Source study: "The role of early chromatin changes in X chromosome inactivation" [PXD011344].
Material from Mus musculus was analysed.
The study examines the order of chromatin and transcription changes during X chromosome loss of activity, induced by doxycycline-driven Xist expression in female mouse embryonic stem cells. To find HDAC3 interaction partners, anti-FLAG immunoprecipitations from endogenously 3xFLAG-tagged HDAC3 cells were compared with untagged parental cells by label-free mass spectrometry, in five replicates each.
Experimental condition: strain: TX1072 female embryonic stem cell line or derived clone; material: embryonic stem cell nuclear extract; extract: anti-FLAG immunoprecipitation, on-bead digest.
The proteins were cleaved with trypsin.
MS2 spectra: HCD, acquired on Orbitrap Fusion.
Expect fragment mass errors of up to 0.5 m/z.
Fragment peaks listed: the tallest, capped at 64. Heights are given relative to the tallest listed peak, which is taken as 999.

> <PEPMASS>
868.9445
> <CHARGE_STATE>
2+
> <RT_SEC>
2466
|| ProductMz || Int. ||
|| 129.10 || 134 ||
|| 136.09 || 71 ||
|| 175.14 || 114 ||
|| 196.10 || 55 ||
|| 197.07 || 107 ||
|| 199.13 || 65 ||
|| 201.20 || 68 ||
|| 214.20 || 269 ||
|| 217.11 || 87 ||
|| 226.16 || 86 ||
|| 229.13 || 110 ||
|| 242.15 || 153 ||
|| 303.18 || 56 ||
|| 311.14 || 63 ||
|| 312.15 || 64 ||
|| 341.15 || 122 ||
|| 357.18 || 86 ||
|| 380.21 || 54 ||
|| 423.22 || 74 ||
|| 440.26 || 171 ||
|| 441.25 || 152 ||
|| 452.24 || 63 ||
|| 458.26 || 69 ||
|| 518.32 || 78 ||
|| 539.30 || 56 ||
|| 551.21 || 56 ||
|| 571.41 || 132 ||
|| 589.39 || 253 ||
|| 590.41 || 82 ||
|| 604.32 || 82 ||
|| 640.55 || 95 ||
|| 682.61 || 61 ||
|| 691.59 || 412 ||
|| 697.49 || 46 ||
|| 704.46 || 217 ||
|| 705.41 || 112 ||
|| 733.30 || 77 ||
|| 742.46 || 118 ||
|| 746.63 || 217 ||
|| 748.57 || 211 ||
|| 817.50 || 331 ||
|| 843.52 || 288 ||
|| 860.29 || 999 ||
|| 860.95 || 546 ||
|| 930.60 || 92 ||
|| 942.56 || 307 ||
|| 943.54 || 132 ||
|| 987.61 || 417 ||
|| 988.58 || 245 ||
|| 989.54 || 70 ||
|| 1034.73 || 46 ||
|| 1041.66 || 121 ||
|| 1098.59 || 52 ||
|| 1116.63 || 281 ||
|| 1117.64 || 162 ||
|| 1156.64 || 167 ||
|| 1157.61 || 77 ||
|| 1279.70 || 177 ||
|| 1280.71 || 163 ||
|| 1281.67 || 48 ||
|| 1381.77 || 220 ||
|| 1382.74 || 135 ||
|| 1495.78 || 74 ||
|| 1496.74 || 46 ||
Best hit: QLSEYEGILDASKQR (prob. 99%)
Chemical formula: C74H121N21O27 | Calculated monoisotopic mass: 1735.8741 Da | Precursor mass error: +0.2 ppm | Share of listed intensity explained: 55% | Protein's organism: Mus musculus
Assignments: 136.09 is Imm-Y | 175.14 is y1 | 214.20 is a2 | 242.15 is b2 | 303.18 is y2 | 311.14 is b3-H2O | 312.15 is b3-NH3 | 440.26 is b4-H2O | 458.26 is b4 | 518.32 is y4 | 571.41 is y5-H2O | 589.39 is y5 | 590.41 is y5 iso1 | 604.32 is b5-NH3 | 640.55 is y11^2+ | 704.46 is y6 | 705.41 is y6 iso1 | 733.30 is b6-NH3 | 748.57 is y13^2+ | 817.50 is y7 | 860.29 is precursor-H2O^2+ | 930.60 is y8 | 987.61 is y9 | 988.58 is y9 iso1 | 1098.59 is y10-H2O | 1116.63 is y10 | 1117.64 is y10 iso1 | 1279.70 is y11 | 1280.71 is y11 iso1 | 1495.78 is y13 | 1496.74 is y13 iso1